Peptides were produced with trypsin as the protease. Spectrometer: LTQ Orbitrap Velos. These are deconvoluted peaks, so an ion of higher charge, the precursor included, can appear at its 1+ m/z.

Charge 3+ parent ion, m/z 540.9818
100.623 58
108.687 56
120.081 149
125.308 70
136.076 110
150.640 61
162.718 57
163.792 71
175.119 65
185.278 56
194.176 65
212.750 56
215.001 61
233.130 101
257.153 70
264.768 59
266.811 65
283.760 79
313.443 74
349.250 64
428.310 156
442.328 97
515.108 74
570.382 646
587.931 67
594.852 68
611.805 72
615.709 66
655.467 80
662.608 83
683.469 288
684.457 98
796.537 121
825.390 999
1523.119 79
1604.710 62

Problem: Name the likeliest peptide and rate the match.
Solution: (+229.16)-VLQIIPYEFNR
Est. probability: 0.99

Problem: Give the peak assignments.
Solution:
mz,ion
120.081,imm. F
136.076,imm. Y
175.119,y(1)
442.328,b(2)
570.382,b(3)
655.467,a(4)
683.469,b(4)
796.537,b(5)
825.390,y(6)